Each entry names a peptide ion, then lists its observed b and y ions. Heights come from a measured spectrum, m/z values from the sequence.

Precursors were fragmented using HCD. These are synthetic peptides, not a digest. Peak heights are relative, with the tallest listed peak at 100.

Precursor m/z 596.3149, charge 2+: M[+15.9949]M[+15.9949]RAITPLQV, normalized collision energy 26
1) m/z 118.09: 1.6 y1
2) m/z 246.14: 28.1 y2
3) m/z 359.23: 1.9 y3
4) m/z 368.68: 7.1 b6(2+)
5) m/z 417.20: 17.0 b7(2+)
6) m/z 456.28: 32.9 y4
7) m/z 473.75: 18.7 b8(2+)
8) m/z 522.22: 1.4 b4
9) m/z 537.78: 26.9 b9(2+)
10) m/z 557.33: 9.1 y5
11) m/z 635.30: 23.1 b5
12) m/z 736.35: 100.0 b6
13) m/z 946.48: 75.4 b8
14) m/z 1074.54: 4.1 b9

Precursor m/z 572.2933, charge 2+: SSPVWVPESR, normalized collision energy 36
1) m/z 175.07: 2.6 b2
2) m/z 175.12: 4.9 y1
3) m/z 262.15: 22.5 y2
4) m/z 272.12: 3.6 b3
5) m/z 371.19: 3.4 b4
6) m/z 391.19: 1.6 y3
7) m/z 485.26: 1.6 y8(2+)
8) m/z 488.25: 56.4 y4
9) m/z 557.27: 1.7 b5
10) m/z 587.31: 32.6 y5
11) m/z 773.39: 100.0 y6
12) m/z 872.46: 19.9 y7
13) m/z 969.52: 11.7 y8

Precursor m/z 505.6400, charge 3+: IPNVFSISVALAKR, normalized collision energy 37
1) m/z 175.12: 29.6 y1
2) m/z 187.63: 1.7 y3(2+)
3) m/z 211.14: 5.5 b2
4) m/z 244.17: 7.4 y4(2+)
5) m/z 279.69: 13.3 y5(2+)
6) m/z 303.21: 8.1 y2
7) m/z 325.19: 7.0 b3
8) m/z 329.22: 4.2 y6(2+)
9) m/z 372.74: 11.3 y7(2+)
10) m/z 374.25: 41.4 y3
11) m/z 424.26: 8.3 b4
12) m/z 429.28: 2.6 y8(2+)
13) m/z 472.80: 6.7 y9(2+)
14) m/z 487.34: 48.6 y4
15) m/z 546.33: 8.7 y10(2+)
16) m/z 558.37: 100.0 y5
17) m/z 571.32: 5.1 b5
18) m/z 595.87: 3.3 y11(2+)
19) m/z 652.89: 2.9 y12(2+)
20) m/z 657.44: 33.1 y6
21) m/z 701.41: 1.8 y13(2+)
22) m/z 744.47: 70.5 y7
23) m/z 771.44: 2.9 b7
24) m/z 857.56: 15.0 y8
25) m/z 944.59: 33.8 y9
26) m/z 1091.66: 29.7 y10
27) m/z 1190.73: 4.6 y11
28) m/z 1304.77: 1.7 y12

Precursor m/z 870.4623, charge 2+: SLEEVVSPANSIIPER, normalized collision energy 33
1) m/z 175.12: 15.4 y1
2) m/z 201.12: 28.3 b2
3) m/z 330.17: 23.1 b3
4) m/z 401.21: 64.3 y3
5) m/z 459.21: 43.8 b4
6) m/z 514.30: 12.1 y4
7) m/z 542.29: 4.5 y10(2+)
8) m/z 558.28: 19.3 b5
9) m/z 657.35: 6.1 b6
10) m/z 714.41: 6.8 y6
11) m/z 828.46: 5.9 y7
12) m/z 996.55: 74.1 y9
13) m/z 1083.58: 100.0 y10
14) m/z 1182.65: 72.0 y11
15) m/z 1281.72: 15.6 y12
16) m/z 1410.76: 9.1 y13

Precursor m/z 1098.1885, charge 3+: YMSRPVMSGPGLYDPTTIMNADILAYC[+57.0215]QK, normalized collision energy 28
1) m/z 435.20: 41.5 y3
2) m/z 538.24: 19.9 b4
3) m/z 582.27: 20.0 b11(2+)
4) m/z 598.27: 45.9 y4
5) m/z 669.30: 57.6 y5
6) m/z 782.39: 69.5 y6
7) m/z 865.41: 32.4 b7
8) m/z 869.93: 43.9 y15(2+)
9) m/z 895.47: 25.0 y7
10) m/z 927.43: 23.2 b17(2+)
11) m/z 927.44: 23.2 y16(2+)
12) m/z 1009.46: 23.1 b9
13) m/z 1010.50: 45.8 y8
14) m/z 1049.49: 26.8 b19(2+)
15) m/z 1081.53: 53.8 y9
16) m/z 1106.51: 21.4 b10
17) m/z 1106.52: 21.4 b20(2+)
18) m/z 1195.58: 74.9 y10
19) m/z 1276.62: 32.3 b12
20) m/z 1326.62: 100.0 y11
21) m/z 1439.68: 61.8 b13
22) m/z 1439.70: 61.8 y12
23) m/z 1554.71: 92.1 b14

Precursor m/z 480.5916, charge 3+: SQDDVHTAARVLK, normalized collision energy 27
1) m/z 147.11: 13.8 y1
2) m/z 216.10: 20.5 b2
3) m/z 260.20: 1.8 y2
4) m/z 331.12: 2.0 b3
5) m/z 379.75: 2.9 y7(2+)
6) m/z 446.15: 2.1 b4
7) m/z 497.81: 15.4 y9(2+)
8) m/z 541.25: 1.3 b10(2+)
9) m/z 555.32: 8.9 y10(2+)
10) m/z 586.40: 1.8 y5
11) m/z 590.79: 1.4 b11(2+)
12) m/z 612.84: 100.0 y11(2+)
13) m/z 647.33: 10.3 b12(2+)
14) m/z 657.44: 7.4 y6
15) m/z 676.87: 8.3 y12(2+)
16) m/z 758.49: 9.6 y7
17) m/z 895.55: 1.4 y8

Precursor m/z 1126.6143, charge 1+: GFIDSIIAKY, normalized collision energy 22
1) m/z 310.18: 7.1 y2
2) m/z 318.18: 1.8 b3
3) m/z 381.21: 10.3 y3
4) m/z 433.21: 10.8 b4
5) m/z 494.30: 38.6 y4
6) m/z 520.24: 17.5 b5
7) m/z 607.38: 5.7 y5
8) m/z 633.32: 81.3 b6
9) m/z 694.41: 30.1 y6
10) m/z 746.41: 83.3 b7
11) m/z 809.44: 9.8 y7
12) m/z 817.45: 100.0 b8
13) m/z 922.52: 3.9 y8
14) m/z 945.54: 52.0 b9

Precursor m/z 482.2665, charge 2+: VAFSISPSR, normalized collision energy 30
1) m/z 171.11: 44.5 b2
2) m/z 175.12: 4.4 y1
3) m/z 262.15: 0.7 y2
4) m/z 280.16: 2.5 y5(2+)
5) m/z 318.18: 6.9 b3
6) m/z 359.20: 19.5 y3
7) m/z 397.21: 5.0 y7(2+)
8) m/z 405.21: 5.3 b4
9) m/z 446.24: 74.1 y4
10) m/z 559.32: 52.7 y5
11) m/z 646.35: 100.0 y6
12) m/z 793.42: 90.8 y7
13) m/z 864.46: 28.7 y8

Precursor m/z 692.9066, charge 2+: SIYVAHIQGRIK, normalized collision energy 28
1) m/z 147.11: 5.4 y1
2) m/z 201.12: 25.8 b2
3) m/z 260.20: 3.5 y2
4) m/z 364.19: 71.5 b3
5) m/z 416.30: 4.3 y3
6) m/z 426.26: 26.5 y7(2+)
7) m/z 461.78: 29.9 y8(2+)
8) m/z 463.26: 32.3 b4
9) m/z 473.32: 22.6 y4
10) m/z 511.32: 32.8 y9(2+)
11) m/z 534.29: 11.9 b5
12) m/z 563.31: 21.0 b10(2+)
13) m/z 592.85: 100.0 y10(2+)
14) m/z 601.38: 53.7 y5
15) m/z 619.85: 25.2 b11(2+)
16) m/z 649.39: 4.5 y11(2+)
17) m/z 671.35: 33.3 b6
18) m/z 714.46: 56.5 y6
19) m/z 784.44: 21.3 b7
20) m/z 851.52: 87.6 y7
21) m/z 912.49: 11.4 b8
22) m/z 922.56: 82.1 y8
23) m/z 1021.63: 22.7 y9
24) m/z 1125.62: 4.3 b10
25) m/z 1184.69: 25.4 y10
26) m/z 1238.70: 4.2 b11

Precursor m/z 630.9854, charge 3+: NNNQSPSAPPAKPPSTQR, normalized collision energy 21
1) m/z 229.09: 24.4 b2
2) m/z 343.14: 10.4 b3
3) m/z 343.19: 5.9 y6(2+)
4) m/z 407.23: 2.0 y7(2+)
5) m/z 471.19: 19.7 b4
6) m/z 539.80: 41.4 y10(2+)
7) m/z 558.23: 13.6 b5
8) m/z 618.84: 2.3 y12(2+)
9) m/z 667.36: 100.0 y13(2+)
10) m/z 685.36: 17.1 y6
11) m/z 710.88: 79.7 y14(2+)
12) m/z 774.91: 31.8 y15(2+)
13) m/z 813.35: 6.2 b8
14) m/z 831.93: 37.9 y16(2+)

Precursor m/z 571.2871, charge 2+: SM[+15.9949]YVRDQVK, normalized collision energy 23
1) m/z 147.11: 60.5 y1
2) m/z 235.07: 15.7 b2
3) m/z 246.18: 16.1 y2
4) m/z 374.24: 41.8 y3
5) m/z 398.14: 9.9 b3
6) m/z 448.70: 33.1 b7(2+)
7) m/z 454.25: 9.6 y7(2+)
8) m/z 489.27: 9.1 y4
9) m/z 498.23: 12.4 b8(2+)
10) m/z 645.37: 13.2 y5
11) m/z 653.31: 6.3 b5
12) m/z 744.44: 12.6 y6
13) m/z 768.33: 62.0 b6
14) m/z 896.39: 41.1 b7
15) m/z 907.50: 36.7 y7
16) m/z 995.46: 100.0 b8